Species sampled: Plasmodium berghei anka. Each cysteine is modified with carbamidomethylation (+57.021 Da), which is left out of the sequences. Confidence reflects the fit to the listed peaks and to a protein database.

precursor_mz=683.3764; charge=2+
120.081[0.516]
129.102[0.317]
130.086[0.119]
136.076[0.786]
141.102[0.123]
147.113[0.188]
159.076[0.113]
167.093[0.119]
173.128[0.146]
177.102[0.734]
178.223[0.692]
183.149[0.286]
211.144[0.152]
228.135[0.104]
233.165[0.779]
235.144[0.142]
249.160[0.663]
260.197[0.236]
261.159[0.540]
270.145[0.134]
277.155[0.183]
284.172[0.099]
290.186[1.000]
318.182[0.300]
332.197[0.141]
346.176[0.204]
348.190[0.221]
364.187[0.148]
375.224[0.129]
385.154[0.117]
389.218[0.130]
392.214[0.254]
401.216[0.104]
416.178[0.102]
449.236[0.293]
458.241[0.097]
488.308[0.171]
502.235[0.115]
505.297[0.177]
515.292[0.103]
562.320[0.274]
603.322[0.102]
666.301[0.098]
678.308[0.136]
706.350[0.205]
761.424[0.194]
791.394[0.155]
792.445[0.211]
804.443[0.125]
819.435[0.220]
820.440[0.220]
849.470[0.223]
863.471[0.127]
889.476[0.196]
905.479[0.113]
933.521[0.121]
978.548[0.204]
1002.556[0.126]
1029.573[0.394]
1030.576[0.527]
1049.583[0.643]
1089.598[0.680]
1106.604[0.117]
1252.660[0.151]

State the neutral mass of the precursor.
1364.738 Da, found by subtracting 1.00728 from the m/z and multiplying the difference by 2.

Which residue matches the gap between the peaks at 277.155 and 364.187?
The residue mass of serine (S) is 87.032, which matches the gap of 87.032.

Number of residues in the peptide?
Peptide length = 11 residues.

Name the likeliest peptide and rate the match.
IYSLQCILDIK (0.99)

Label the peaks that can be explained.
147.11 y1 | 260.20 y2 | 375.22 y3 | 488.31 y4 | 761.42 y6 | 889.48 y7 | 1002.56 y8 | 1089.60 y9 | 1252.66 y10 | 277.16 b2 | 364.19 b3 | 129.10 y1-H2O | 130.09 y1-NH3 | 346.18 b3-H2O | 249.16 a2 | 502.24 internal-CILD | 136.08 imm(Y)

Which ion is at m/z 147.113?
m/z 147.113, ion y1, the last residue (K), charge 1+.

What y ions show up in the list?
y1, y2, y3, y4, y6, y7, y8, y9 and y10.

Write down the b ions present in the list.
b2 and b3.